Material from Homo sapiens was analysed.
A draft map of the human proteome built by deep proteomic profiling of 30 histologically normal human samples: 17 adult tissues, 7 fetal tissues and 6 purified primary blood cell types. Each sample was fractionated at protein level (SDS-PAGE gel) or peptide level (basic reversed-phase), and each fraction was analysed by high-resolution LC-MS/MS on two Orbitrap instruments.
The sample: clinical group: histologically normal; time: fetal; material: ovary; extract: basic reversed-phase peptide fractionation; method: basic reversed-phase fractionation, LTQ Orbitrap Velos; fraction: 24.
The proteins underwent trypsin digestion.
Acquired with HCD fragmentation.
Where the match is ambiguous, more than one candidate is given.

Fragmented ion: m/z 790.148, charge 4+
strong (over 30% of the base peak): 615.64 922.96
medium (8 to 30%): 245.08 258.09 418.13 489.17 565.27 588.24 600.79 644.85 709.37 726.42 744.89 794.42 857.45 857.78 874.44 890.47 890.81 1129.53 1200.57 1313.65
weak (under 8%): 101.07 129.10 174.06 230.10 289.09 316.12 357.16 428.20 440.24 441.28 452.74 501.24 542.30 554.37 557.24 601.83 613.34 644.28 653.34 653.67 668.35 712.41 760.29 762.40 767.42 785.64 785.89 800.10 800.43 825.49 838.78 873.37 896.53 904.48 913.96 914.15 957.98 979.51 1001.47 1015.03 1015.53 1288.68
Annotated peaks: [(440.24, "y(3) +HQR"), (668.35, "y(5) +EV"), (767.42, "y(6) +V"), (904.48, "y(7) +H"), (452.74, "y(7)^2"), (1288.68, "y(11)"), (644.85, "y(11)^2"), (709.37, "y(12)^2 +E"), (744.89, "y(13)^2 +A"), (794.42, "y(14)^2 +V"), (874.44, "y(15)^2 +C(cam)"), (922.96, "y(16)^2 +P"), (615.64, "y(16)^3"), (979.51, "y(17)^2 +L"), (653.34, "y(17)^3"), (1015.03, "y(18)^2 +A"), (762.40, "y(20)^3 +KQ"), (800.10, "y(21)^3 +L"), (857.45, "y(23)^3 +GD"), (890.47, "y(24)^3 +V"), (914.15, "y(25)^3 +A"), (174.06, "b(1) +(ac)-M"), (289.09, "b(2) +D"), (418.13, "b(3) +E"), (489.17, "b(4) +A"), (588.24, "b(5) +V"), (760.29, "b(7) +GD"), (873.37, "b(8) +L"), (1001.47, "b(9) +K"), (501.24, "b(9)^2"), (1129.53, "b(10) +Q"), (565.27, "b(10)^2"), (1200.57, "b(11) +A"), (600.79, "b(11)^2"), (1313.65, "b(12) +L"), (913.96, "y(16)-18^2"), (785.64, "prec-18^4"), (785.89, "prec-17^4"), (230.10, "internal-PC(cam)-28"), (245.08, "internal-DE"), (258.09, "internal-PC(cam)"), (316.12, "internal-DEA"), (357.16, "internal-PC(cam)V"), (428.20, "internal-PC(cam)VA"), (441.28, "internal-LKQA"), (557.24, "internal-PC(cam)VAE"), (644.28, "internal-PC(cam)VAES"), (101.07, "imm Q"), (653.67, "y(17)^3+i"), (800.43, "y(21)^3+i"), (857.78, "y(23)^3+i"), (890.81, "y(24)^3+i"), (1015.53, "y(18)^2+i")]
Possible identities:
- (ac)-MDEAVGDLKQALPC(cam)VAESPTVHVEVHQR	0.99
Mods: acetylation on the N-terminus and carbamidomethylation on C14
Monoisotopic mass: 3156.5332 Da
Matched intensity: 92%
Cleavages seen: 20 of 27
Protein: Pachytene checkpoint protein 2 homolog (TRIP13, Q15645)
Observed mass: 3156.563 Da
Stretches of unproven order: G6-D7, S18-V21, E24-V25, H26-R28